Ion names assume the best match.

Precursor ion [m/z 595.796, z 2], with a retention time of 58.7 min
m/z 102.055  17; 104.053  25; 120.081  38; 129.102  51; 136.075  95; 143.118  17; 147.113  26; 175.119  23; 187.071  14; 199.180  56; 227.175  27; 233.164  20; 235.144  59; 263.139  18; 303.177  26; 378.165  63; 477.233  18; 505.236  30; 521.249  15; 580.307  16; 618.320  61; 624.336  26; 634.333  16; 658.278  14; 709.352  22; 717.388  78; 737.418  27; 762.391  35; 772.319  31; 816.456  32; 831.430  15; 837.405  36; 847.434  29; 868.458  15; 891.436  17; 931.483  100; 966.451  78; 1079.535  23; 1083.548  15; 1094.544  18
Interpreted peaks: 175.119 y1, 521.249 y4, 634.333 y5, 762.391 y7, 891.436 y8, 187.071 b2, 102.055 a1
Peptide candidates: {"EGLEGALVSC[+57.0215]R": "90%"}
PTMs: carbamidomethylation on C10; Calculated monoisotopic mass: 1189.5761 Da; Matched intensity: 10%; Order not shown by the fragments: E1-G2, G5-A6, V8-C10

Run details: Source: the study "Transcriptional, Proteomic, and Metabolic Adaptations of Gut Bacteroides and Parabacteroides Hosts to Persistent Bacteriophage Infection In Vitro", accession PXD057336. Cleaved with trypsin. Which instrument and fragmentation? Orbitrap Exploris 480 and HCD.